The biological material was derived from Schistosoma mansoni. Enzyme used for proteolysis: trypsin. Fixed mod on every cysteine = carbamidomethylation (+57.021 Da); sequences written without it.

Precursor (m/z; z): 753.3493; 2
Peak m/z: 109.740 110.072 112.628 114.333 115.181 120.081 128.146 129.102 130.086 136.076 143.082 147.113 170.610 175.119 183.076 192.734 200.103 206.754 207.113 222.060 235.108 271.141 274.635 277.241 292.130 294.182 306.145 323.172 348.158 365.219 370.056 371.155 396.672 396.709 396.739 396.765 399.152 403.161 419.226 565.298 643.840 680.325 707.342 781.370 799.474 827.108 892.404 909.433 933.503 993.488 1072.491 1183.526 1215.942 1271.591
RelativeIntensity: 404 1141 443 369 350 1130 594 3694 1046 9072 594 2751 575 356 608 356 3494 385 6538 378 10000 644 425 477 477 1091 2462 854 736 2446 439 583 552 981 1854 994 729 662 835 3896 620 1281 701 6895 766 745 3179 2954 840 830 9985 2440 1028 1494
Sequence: YAAQYQTDAEAFK [near certain, 99%]
Modifications: none; Cleavages seen: 10 of 12; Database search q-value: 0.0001; From protein: Glutamate-cysteine ligase (A0A3Q0KDG5); Residues: 242-254; Measured neutral mass: 1504.684 Da
Interpreted peaks: 120.081 is Imm-F, 129.102 is y1-H2O, 130.086 is y1-NH3, 136.076 is Imm-Y, 143.082 is internal AA, 147.113 is y1, 200.103 is internal AQ, 207.113 is a2, 235.108 is b2, 271.141 is internal AAQ, 292.130 is internal QY, 294.182 is y2, 306.145 is b3, 348.158 is internal EAF, 365.219 is y3, 565.298 is y5, 680.325 is y6, 781.370 is y7, 892.404 is y8-NH3, 909.433 is y8, 1072.491 is y9, 1183.526 is y10-NH3, 1271.591 is y11